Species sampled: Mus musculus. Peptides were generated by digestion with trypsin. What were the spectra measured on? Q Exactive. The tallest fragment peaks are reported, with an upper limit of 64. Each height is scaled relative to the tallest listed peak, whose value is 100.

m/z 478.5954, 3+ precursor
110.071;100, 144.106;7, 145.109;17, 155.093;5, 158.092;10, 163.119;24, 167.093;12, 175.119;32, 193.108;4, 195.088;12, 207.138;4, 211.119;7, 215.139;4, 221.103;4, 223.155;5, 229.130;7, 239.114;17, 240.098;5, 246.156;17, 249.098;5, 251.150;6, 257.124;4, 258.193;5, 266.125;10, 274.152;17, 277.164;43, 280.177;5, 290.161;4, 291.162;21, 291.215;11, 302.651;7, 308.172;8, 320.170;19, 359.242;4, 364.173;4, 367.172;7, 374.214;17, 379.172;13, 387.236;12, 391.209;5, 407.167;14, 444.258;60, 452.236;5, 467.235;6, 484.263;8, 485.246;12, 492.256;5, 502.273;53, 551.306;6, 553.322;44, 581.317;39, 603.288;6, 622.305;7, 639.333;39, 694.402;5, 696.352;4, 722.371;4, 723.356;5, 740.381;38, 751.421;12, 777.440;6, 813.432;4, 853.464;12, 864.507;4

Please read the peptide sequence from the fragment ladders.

The neutral mass is 1432.764 Da for the 3+ precursor at m/z 478.5954.

Beginning at water plus a proton (19.018), read the y ions from the C-terminus:
y1 175.119: +156.101 = R
y2 246.156: +71.037 = A
y3 374.214: +128.058 = Q
y4 502.273: +128.059 = Q
y5 639.333: +137.060 = H
y6 740.381: +101.048 = T
y7 853.464: +113.083 = L/I
Between the last y ion and the whole peptide (MH+): 580.31 = an unread stretch

b ladder from the N-terminus, baseline proton = 1.007:
b1 274.152: +273.145 = E with the terminal +144.10
b2 387.236: +113.084 = L/I
b3 444.258: +57.022 = G
b4 581.317: +137.059 = H
b5 694.402: +113.085 = L/I

The matching sequence is (itraq4)-ELGHLTHQQAR, which has a calculated mass of 1432.766 Da. These steps cannot tell L from I.

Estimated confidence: 99%
Fragment assignments: 175.119 y1 +R; 246.156 y2 +A; 374.214 y3 +Q; 502.273 y4 +Q; 639.333 y5 +H; 320.170 y5(2+); 740.381 y6 +T; 853.464 y7 +L; 274.152 b1 +(itraq4)-E; 387.236 b2 +L; 444.258 b3 +G; 581.317 b4 +H; 291.162 b4(2+); 694.402 b5 +L; 158.092 y1-17; 229.130 y2-17; 484.263 y4-18; 485.246 y4-17; 622.305 y5-17; 722.371 y6-18; 723.356 y6-17; 777.440 b6-18; 359.242 a2; 553.322 a4; 167.093 internal GH-28; 195.088 internal GH; 211.119 internal TH-28; 215.139 internal LT; 221.103 internal TH-18; 223.155 internal HL-28; 239.114 internal TH; 251.150 internal HL; 257.124 internal QQ; 266.125 internal HQ; 308.172 internal LGH; 367.172 internal THQ; 110.071 Imm-H; 145.109 whole tag